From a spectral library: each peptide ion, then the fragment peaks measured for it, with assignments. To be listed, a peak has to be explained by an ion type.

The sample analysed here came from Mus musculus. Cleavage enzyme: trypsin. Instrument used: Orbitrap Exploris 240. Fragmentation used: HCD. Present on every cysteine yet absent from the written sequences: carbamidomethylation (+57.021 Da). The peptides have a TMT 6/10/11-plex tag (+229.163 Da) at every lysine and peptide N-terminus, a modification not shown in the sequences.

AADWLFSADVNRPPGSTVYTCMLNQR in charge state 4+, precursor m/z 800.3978
m/z=120.081 i=999 label=Imm-F / m/z=133.043 i=67 label=Imm-C(cam) /
m/z=136.076 i=336 label=Imm-Y / m/z=159.092 i=136 label=Imm-W /
m/z=175.119 i=199 label=y1 / m/z=230.170 i=316 label=cleaved tag /
m/z=274.103 i=53 label=int. SAD / m/z=301.207 i=59 label=b1 /
m/z=303.177 i=47 label=y2 / m/z=417.220 i=114 label=y3 /
m/z=487.271 i=577 label=b3 / m/z=530.307 i=152 label=y4 /
m/z=645.354 i=62 label=a4 / m/z=661.344 i=119 label=y5 /
m/z=673.350 i=530 label=b4 / m/z=758.442 i=43 label=a5 /
m/z=786.435 i=482 label=b5 / m/z=821.375 i=139 label=y6 /
m/z=922.422 i=178 label=y7 / m/z=933.501 i=66 label=b6 /
m/z=996.990 i=62 label=y17++ / m/z=997.489 i=142 label=y17++ M+1 /
m/z=999.007 i=54 label=b17-H2O++ / m/z=999.504 i=151 label=b17-NH3++ /
m/z=1008.011 i=67 label=b17++ / m/z=1008.510 i=94 label=b17++ M+1 /
m/z=1054.506 i=55 label=y18++ / m/z=1055.003 i=120 label=y18++ M+1 /
m/z=1057.542 i=43 label=b18++ / m/z=1058.048 i=78 label=b18++ M+1 /
m/z=1085.485 i=163 label=y8 / m/z=1090.022 i=56 label=y19++ /
m/z=1090.524 i=93 label=y19++ M+1 / m/z=1133.537 i=64 label=y20++ /
m/z=1623.757 i=58 label=y14 / m/z=1624.761 i=72 label=y14 M+1
Confidence: 0.99

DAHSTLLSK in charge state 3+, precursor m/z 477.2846
m/z=110.071 i=499 label=Imm-H / m/z=161.092 i=29 label=int. ST-CO /
m/z=171.076 i=72 label=int. ST-H2O / m/z=187.144 i=44 label=int. TL-CO /
m/z=189.087 i=24 label=int. ST / m/z=209.103 i=23 label=int. AH /
m/z=215.139 i=27 label=int. TL / m/z=230.170 i=295 label=cleaved tag /
m/z=277.150 i=639 label=b3++ / m/z=311.660 i=434 label=b4-H2O++ /
m/z=317.202 i=45 label=a1 / m/z=320.666 i=329 label=b4++ /
m/z=345.197 i=183 label=b1 / m/z=362.184 i=556 label=b5-H2O++ /
m/z=371.190 i=192 label=b5++ / m/z=376.275 i=302 label=y1 /
m/z=388.239 i=115 label=a2 / m/z=416.234 i=500 label=b2 /
m/z=418.726 i=81 label=b6-H2O++ / m/z=427.732 i=38 label=b6++ /
m/z=445.297 i=27 label=y2-H2O / m/z=463.307 i=999 label=y2 /
m/z=525.297 i=151 label=a3 / m/z=553.292 i=361 label=b3 /
m/z=558.381 i=26 label=y3-H2O / m/z=576.391 i=768 label=y3 /
m/z=612.329 i=29 label=a4 / m/z=622.315 i=40 label=b4-H2O /
m/z=640.324 i=60 label=b4 / m/z=671.464 i=21 label=y4-H2O /
m/z=689.474 i=224 label=y4 / m/z=713.376 i=25 label=a5 /
m/z=723.361 i=64 label=b5-H2O / m/z=741.373 i=52 label=b5 /
m/z=790.523 i=94 label=y5 / m/z=854.457 i=22 label=b6 /
m/z=877.555 i=59 label=y6
Confidence: 0.99

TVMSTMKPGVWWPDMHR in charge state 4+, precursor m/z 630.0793
m/z=110.071 i=589 label=Imm-H / m/z=159.091 i=999 label=Imm-W /
m/z=175.119 i=249 label=y1 / m/z=230.170 i=548 label=cleaved tag /
m/z=328.152 i=64 label=y5++ / m/z=430.287 i=90 label=b2 /
m/z=443.218 i=193 label=y3 / m/z=558.244 i=116 label=y4 /
m/z=619.356 i=369 label=b7++ / m/z=655.297 i=549 label=y5 /
m/z=696.392 i=193 label=b9++ / m/z=745.926 i=205 label=b10++ /
m/z=749.405 i=69 label=b5 / m/z=838.966 i=83 label=b11++ /
m/z=841.379 i=78 label=y6
Confidence: 0.95

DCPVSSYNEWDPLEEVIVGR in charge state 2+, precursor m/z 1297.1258
m/z=112.087 i=17 label=Imm-R-NH3 / m/z=136.076 i=12 label=Imm-Y /
m/z=157.108 i=11 label=y1-H2O / m/z=158.092 i=21 label=y1-NH3 /
m/z=159.091 i=19 label=Imm-W / m/z=175.119 i=104 label=y1 /
m/z=183.149 i=32 label=int. PL-CO / m/z=211.144 i=33 label=int. PL /
m/z=213.160 i=13 label=int. VI / m/z=215.113 i=25 label=y2-NH3 /
m/z=230.170 i=133 label=cleaved tag / m/z=232.140 i=74 label=y2 /
m/z=244.092 i=12 label=int. NE / m/z=259.092 i=15 label=int. EE /
m/z=314.182 i=26 label=y3-NH3 / m/z=331.208 i=60 label=y3 /
m/z=340.186 i=49 label=int. PLE / m/z=345.197 i=290 label=b1 /
m/z=357.159 i=16 label=int. CPV / m/z=358.161 i=23 label=int. EEV /
m/z=444.292 i=59 label=y4 / m/z=469.229 i=90 label=int. PLEE /
m/z=471.245 i=14 label=int. LEEV / m/z=477.232 i=196 label=a2 /
m/z=505.227 i=262 label=b2 / m/z=543.361 i=117 label=y5 /
m/z=568.297 i=76 label=int. PLEEV / m/z=602.280 i=104 label=b3 /
m/z=654.392 i=13 label=y6-H2O / m/z=672.403 i=109 label=y6 /
m/z=673.353 i=149 label=a4 / m/z=681.381 i=41 label=int. PLEEVI /
m/z=701.348 i=190 label=b4 / m/z=760.384 i=34 label=a5 /
m/z=770.375 i=17 label=b5-H2O / m/z=788.380 i=116 label=b5 /
m/z=801.446 i=30 label=y7 / m/z=847.417 i=30 label=a6 /
m/z=857.402 i=40 label=b6-H2O / m/z=875.412 i=83 label=b6 /
m/z=914.527 i=16 label=y8 / m/z=993.571 i=16 label=y9-H2O /
m/z=1010.480 i=28 label=a7 / m/z=1011.581 i=999 label=y9 /
m/z=1020.464 i=19 label=b7-H2O / m/z=1038.475 i=42 label=b7 /
m/z=1109.592 i=14 label=y10-NH3 / m/z=1126.611 i=45 label=y10 /
m/z=1152.518 i=51 label=b8 / m/z=1153.521 i=58 label=b8 M+1 /
m/z=1253.566 i=19 label=a9 / m/z=1254.567 i=25 label=a9 M+1 /
m/z=1281.561 i=68 label=b9 / m/z=1282.562 i=86 label=b9 M+1 /
m/z=1288.622 i=29 label=precursor-NH3++ / m/z=1289.119 i=64 label=precursor-NH3++ M+1 /
m/z=1312.689 i=39 label=y11 / m/z=1313.691 i=53 label=y11 M+1 /
m/z=1439.647 i=13 label=a10 / m/z=1440.648 i=17 label=a10 M+1 /
m/z=1441.731 i=11 label=y12 / m/z=1467.641 i=22 label=b10 /
m/z=1468.644 i=37 label=b10 M+1 / m/z=1555.773 i=23 label=y13 /
m/z=1556.778 i=35 label=y13 M+1 / m/z=1564.655 i=16 label=b11-H2O /
m/z=1565.652 i=30 label=b11-NH3 / m/z=1582.668 i=123 label=b11 /
m/z=1718.837 i=12 label=y14
Confidence: 0.99

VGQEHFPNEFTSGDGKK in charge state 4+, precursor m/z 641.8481
m/z=110.071 i=999 label=Imm-H / m/z=120.081 i=336 label=Imm-F /
m/z=212.103 i=160 label=int. PN / m/z=230.170 i=416 label=cleaved tag /
m/z=244.092 i=37 label=int. NE / m/z=258.108 i=76 label=int. QE /
m/z=329.238 i=49 label=b1 / m/z=341.145 i=160 label=int. PNE /
m/z=376.275 i=254 label=y1 / m/z=381.707 i=41 label=b5-H2O++ /
m/z=386.260 i=42 label=b2 / m/z=390.714 i=586 label=b5++ /
m/z=395.781 i=328 label=y3++ / m/z=464.247 i=62 label=b6++ /
m/z=481.805 i=95 label=y5++ / m/z=486.324 i=48 label=a3 /
m/z=488.212 i=45 label=int. FPNE / m/z=514.318 i=163 label=b3 /
m/z=525.321 i=162 label=y6++ / m/z=546.633 i=43 label=y11+++ /
m/z=575.844 i=283 label=y7++ / m/z=634.317 i=34 label=b9++ /
m/z=649.379 i=234 label=y8++ / m/z=704.893 i=71 label=y9-H2O++ /
m/z=713.900 i=129 label=y9++ / m/z=752.424 i=141 label=a5 /
m/z=762.415 i=83 label=b5-H2O / m/z=770.921 i=221 label=y10++ /
m/z=780.419 i=381 label=b5 / m/z=790.555 i=83 label=y3 /
m/z=810.441 i=37 label=y11-H2O++ / m/z=810.938 i=74 label=y11-NH3++ /
m/z=819.448 i=492 label=y11++ / m/z=899.493 i=106 label=a6 /
m/z=927.488 i=137 label=b6 / m/z=962.602 i=36 label=y5 /
m/z=1049.635 i=69 label=y6 / m/z=1150.685 i=64 label=y7
Confidence: 0.99